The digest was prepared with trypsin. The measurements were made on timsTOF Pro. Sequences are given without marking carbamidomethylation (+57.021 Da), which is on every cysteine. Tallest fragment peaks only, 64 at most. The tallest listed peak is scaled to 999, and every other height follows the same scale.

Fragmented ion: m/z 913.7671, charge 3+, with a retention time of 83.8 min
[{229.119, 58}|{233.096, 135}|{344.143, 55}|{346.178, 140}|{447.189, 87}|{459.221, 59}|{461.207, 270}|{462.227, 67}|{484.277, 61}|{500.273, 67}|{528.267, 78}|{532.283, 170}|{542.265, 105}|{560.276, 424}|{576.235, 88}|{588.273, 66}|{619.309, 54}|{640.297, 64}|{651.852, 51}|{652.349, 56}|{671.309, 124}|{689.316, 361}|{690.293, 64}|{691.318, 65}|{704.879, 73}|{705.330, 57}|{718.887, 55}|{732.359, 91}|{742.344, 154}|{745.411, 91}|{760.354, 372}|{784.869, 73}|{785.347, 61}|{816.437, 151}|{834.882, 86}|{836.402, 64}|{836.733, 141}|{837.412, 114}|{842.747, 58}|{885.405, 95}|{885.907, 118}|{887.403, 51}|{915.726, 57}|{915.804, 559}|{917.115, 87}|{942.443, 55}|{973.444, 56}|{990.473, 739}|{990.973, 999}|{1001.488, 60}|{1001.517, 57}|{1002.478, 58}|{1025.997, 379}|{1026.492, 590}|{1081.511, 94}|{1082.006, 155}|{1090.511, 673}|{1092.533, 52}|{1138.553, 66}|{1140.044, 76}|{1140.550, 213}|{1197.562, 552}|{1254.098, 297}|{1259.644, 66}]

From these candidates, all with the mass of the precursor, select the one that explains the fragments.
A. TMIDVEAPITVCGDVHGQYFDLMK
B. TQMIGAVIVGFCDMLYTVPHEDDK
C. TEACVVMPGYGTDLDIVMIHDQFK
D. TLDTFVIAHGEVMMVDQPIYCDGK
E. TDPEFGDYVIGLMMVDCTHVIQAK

TMIDVEAPITVCGDVHGQYFDLMK, listed as A. Matched b and y ions per candidate: 19 for A, 0 for B, 0 for C, 1 for D and 1 for E.

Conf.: high
Fragment matches:
990.973,y17++ 13C
990.473,y17++
1090.511,y19++
1026.492,y18++ 13C
1197.562,y21++
560.276,b5
1025.997,y18++
760.354,b7
689.316,b6
1254.098,y22++
461.207,b4
532.283,a5
1082.006,y19-NH3++
742.344,b7-H2O
836.733,y22+++ 13C
346.178,b3
233.096,b2
671.309,b6-H2O
885.907,y15++ 13C
542.265,b5-H2O
885.405,y15++
1081.511,y19-H2O++
732.359,a7
834.882,y14++
1140.044,y20++
1138.553,y9
836.402,y22+++
785.347,y13++
1001.488,y8
229.119,int. ID
705.330,y12++
344.143,int. DVE
619.309,y10++